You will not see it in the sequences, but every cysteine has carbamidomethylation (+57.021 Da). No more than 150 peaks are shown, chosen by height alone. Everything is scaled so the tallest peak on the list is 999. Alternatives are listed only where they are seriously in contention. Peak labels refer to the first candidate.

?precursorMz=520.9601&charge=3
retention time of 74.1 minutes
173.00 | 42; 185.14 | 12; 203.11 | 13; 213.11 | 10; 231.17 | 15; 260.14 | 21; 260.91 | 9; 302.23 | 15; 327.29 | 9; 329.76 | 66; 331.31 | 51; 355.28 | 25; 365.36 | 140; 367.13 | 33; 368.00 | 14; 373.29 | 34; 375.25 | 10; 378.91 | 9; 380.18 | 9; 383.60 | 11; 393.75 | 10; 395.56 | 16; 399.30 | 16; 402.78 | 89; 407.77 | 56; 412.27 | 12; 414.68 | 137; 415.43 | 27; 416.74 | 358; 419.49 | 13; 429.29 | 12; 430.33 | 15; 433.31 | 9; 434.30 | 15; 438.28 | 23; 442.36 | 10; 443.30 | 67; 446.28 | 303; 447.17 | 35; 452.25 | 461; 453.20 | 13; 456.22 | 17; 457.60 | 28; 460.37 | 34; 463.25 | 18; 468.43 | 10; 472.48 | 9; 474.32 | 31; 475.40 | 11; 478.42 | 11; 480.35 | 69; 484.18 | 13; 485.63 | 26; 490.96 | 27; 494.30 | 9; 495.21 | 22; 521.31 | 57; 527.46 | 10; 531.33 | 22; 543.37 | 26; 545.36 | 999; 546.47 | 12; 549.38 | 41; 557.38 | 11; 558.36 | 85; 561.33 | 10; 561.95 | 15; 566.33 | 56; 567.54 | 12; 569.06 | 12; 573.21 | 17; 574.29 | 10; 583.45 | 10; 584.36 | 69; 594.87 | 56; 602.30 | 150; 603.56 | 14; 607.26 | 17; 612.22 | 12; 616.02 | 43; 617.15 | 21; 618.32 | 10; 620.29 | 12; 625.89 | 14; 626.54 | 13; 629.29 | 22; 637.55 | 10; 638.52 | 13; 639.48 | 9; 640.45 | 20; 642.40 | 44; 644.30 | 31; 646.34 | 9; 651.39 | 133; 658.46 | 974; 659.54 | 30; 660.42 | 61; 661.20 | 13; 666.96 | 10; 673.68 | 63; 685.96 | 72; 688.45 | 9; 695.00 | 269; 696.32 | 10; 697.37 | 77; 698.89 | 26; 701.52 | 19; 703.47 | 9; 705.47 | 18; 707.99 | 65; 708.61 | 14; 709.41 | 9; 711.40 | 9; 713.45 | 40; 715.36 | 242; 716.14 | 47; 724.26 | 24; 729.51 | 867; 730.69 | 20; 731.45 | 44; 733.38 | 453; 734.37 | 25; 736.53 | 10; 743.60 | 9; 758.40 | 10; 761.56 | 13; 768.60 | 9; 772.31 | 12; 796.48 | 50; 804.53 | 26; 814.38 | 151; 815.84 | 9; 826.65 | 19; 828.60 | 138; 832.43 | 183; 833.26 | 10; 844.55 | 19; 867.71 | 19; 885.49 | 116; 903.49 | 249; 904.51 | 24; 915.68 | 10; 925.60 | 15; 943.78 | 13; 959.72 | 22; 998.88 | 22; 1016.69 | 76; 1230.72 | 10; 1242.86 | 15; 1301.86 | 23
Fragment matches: 331.31: y3 +ALK, 446.28: y4 +D, 545.36: y5 +V, 658.46: y6 +L, 329.76: y6 2+, 729.51: y7 +A, 365.36: y7 2+, 828.60: y8 +V, 414.68: y8 2+, 959.72: y9 +M, 480.35: y9 2+, 594.87: y12 2+ +TGA, 1301.86: y13 +I, 695.00: y14 2+ +S, 373.29: b4, 474.32: b5 +T, 531.33: b6 +G, 602.30: b7 +A, 733.38: b8 +M, 832.43: b9 +V, 416.74: b9 2+, 903.49: b10 +A, 452.25: b10 2+, 1016.69: b11 +L, 558.36: b12 2+ +V, 616.02: b13 2+ +D, 707.99: b15 2+ +AL, 640.45: y6-H2O, 355.28: b4-H2O, 584.36: b7-H2O, 715.36: b8-H2O, 814.38: b9-H2O, 407.77: b9-H2O 2+, 885.49: b10-H2O, 443.30: b10-H2O 2+, 549.38: b12-H2O 2+, 698.89: b15-H2O 2+, 651.39: y13 2+ or b14 2+, 447.17: y4 isotope, 475.40: b5 isotope, 546.47: y5 isotope, 659.54: y6 isotope, 730.69: y7 isotope, 734.37: b8 isotope, 833.26: b9 isotope, 904.51: b10 isotope
Possible sequences:
#1 TASITGAMVALVDALK: 99%
PTMs: none
Molecular formula: C68H121N17O22S
Error: -0.5 ppm

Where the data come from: Digestion of the proteins employed trypsin. Fragments were measured at unit resolution, so match them within 0.5 m/z.